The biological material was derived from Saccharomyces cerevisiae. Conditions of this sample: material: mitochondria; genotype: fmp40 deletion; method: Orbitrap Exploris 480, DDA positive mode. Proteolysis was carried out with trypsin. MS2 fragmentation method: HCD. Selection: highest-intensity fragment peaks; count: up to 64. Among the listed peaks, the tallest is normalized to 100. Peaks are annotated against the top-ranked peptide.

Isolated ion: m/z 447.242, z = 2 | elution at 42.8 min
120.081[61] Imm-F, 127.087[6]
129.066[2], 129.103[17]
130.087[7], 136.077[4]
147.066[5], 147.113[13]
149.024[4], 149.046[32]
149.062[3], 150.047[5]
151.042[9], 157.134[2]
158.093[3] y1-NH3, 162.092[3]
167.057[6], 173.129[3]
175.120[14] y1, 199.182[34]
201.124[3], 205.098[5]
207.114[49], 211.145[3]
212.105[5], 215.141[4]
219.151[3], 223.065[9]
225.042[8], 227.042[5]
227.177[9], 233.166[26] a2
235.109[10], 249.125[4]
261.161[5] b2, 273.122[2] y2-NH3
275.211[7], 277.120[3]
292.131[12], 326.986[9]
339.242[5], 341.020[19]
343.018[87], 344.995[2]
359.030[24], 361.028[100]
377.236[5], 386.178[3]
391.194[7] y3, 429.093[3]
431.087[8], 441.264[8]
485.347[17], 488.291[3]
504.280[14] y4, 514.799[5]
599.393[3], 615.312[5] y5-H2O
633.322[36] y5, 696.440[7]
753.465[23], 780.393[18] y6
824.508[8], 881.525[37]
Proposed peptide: LFELTDR
Probability correct: 0.99
Modified residues: none; Molecular formula: C40H64N10O13; Explained intensity: 22%; Bond coverage: 5 of 6; Taxon: Saccharomyces cerevisiae
Probable second peptide in the scan: LLSFGAGPNPLKK (3+), giving y1 at 147.113, b2 at 227.177, y2 at 275.211, y4 at 485.347, y5 at 599.393, y6 at 696.440, y7 at 753.465, y8 at 824.508, y9 at 881.525